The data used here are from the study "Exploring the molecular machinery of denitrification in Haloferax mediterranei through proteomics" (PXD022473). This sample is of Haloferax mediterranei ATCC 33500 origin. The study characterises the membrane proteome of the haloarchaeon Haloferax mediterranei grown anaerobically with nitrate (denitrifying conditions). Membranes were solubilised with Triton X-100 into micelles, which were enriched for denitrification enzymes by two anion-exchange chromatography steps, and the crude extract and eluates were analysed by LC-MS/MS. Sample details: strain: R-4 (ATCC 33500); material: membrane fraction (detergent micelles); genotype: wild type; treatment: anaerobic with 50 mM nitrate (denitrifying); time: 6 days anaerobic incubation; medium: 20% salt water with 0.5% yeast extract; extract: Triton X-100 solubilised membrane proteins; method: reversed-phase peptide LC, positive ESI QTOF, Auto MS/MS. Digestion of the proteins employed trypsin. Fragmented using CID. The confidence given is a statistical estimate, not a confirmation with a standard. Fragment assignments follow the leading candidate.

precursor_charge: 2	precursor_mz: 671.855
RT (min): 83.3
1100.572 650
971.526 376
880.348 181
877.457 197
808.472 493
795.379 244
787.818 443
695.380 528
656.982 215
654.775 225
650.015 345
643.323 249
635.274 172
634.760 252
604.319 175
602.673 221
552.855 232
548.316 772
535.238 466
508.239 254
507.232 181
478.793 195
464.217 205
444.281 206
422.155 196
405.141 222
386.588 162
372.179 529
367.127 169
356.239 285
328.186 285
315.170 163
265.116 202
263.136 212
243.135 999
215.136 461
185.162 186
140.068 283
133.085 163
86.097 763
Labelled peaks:
548.316  y4
695.380  y5 +F
808.472  y6 +I
971.526  y7 +Y
1100.572  y8 +E
243.135  b2 +IE
372.179  b3 +E
535.238  b4 +Y
795.379  b6 +IF
215.136  a2
422.155  internal EEY
86.097  imm(L/I)
Assignment: IEEYIFPIYR [almost certain]
Mods: none
Molecular formula: C66H95N13O17
Monoisotopic mass: 1341.6969 Da
Share of listed intensity explained: 51%
Backbone bonds with an ion: 5 of 9
From protein: Amino acid permease (cat2, I3R9Y6)
Protein positions: 749-758
Measured neutral mass: 1341.695 Da